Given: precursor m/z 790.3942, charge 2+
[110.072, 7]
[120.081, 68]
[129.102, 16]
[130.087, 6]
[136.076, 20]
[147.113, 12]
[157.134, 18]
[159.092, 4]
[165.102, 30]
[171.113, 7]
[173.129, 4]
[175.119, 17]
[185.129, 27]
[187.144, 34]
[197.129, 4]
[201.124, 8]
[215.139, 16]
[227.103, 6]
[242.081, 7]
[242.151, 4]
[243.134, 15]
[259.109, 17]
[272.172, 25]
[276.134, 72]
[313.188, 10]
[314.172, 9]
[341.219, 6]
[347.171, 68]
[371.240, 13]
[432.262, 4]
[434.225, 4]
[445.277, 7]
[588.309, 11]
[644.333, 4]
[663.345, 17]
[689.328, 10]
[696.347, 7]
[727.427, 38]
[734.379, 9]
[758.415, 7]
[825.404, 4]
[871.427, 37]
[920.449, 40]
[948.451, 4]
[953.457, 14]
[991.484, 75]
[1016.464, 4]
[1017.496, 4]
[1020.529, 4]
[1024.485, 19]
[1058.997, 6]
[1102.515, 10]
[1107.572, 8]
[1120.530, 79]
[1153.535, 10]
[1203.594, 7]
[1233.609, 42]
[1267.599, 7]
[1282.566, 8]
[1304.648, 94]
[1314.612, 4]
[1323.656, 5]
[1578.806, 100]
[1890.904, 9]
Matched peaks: 175.119 (y1+) | 272.172 (y2+) | 371.240 (y3+) | 663.345 (y5+) | 734.379 (y6+) | 920.449 (y8+) | 991.484 (y9+) | 1120.530 (y10+) | 1233.609 (y11+) | 1304.648 (y12+) | 276.134 (b2+) | 347.171 (b3+) | 1102.515 (y10-H2O+) | 259.109 (b2-NH3+) | 157.134 (int(AL-CO)) | 185.129 (int(AL)) | 197.129 (int(VP)) | 215.139 (int(LE-CO)) | 243.134 (int(LE)) | 313.188 (int(QAL)) | 314.172 (int(ALE)) | 120.081 (Imm-F) | 136.076 (Imm-Y)
Best candidate: FQALEAEGAYEVPR
Certainty: confident, 99%
Molecular formula: C71H106N18O23 | Monoisotopic mass: 1578.7678 Da | Bond coverage: 10 of 13 | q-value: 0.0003 | From protein: Aminotransferase class I/classII large domain-containing protein (SMACR_07234, A0A8S8ZL35) | Position in protein: 473-486 | Protein's organism: Sordaria macrospora | Residues whose order the peaks leave open: F1-Q2, E7-G8, Y10-E11

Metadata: Source organism: Sordaria macrospora. The protease here was trypsin. Mass spectrometer: Q Exactive HF. Where isotope peaks gave a fragment's charge, it was converted to its singly charged m/z.